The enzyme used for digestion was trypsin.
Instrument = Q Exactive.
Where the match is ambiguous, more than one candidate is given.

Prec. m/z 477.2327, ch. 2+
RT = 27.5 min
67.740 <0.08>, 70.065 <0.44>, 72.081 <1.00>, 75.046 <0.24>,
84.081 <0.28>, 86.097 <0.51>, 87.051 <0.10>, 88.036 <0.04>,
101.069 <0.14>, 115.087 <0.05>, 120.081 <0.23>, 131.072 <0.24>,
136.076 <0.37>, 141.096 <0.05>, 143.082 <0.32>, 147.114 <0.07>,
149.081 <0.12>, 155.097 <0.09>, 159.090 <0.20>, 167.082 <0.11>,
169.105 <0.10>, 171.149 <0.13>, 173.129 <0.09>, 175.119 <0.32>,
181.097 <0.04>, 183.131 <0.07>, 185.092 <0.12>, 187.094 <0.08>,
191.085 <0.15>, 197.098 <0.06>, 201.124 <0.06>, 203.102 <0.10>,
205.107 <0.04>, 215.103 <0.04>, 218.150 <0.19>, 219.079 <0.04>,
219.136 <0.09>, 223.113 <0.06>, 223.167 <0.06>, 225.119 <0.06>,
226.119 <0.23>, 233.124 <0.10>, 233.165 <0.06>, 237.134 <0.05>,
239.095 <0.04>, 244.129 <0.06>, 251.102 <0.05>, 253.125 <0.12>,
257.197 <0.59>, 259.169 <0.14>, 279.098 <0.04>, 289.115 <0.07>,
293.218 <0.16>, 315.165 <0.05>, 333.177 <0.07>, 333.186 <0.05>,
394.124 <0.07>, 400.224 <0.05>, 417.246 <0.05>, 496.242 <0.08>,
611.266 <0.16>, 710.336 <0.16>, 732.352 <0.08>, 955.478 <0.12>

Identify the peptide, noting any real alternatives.
1. GSVVDYDAK - high

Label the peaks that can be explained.
- 72.081: imm V
- 84.081: imm K-NH3
- 136.076: imm Y
- 147.114: y1+
- 201.124: y2-NH3+
- 218.150: y2+
- 226.119: b3-H2O+
- 244.129: b3+
- 315.165: y3-H2O+
- 333.177: y3+
- 394.124: internal-DYD
- 496.242: y4+
- 611.266: y5+
- 710.336: y6+

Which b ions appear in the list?
b3.

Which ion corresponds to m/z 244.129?
m/z: 244.129 | Ion: b3+ | Description: the first 3 residues (GSV), charge 1+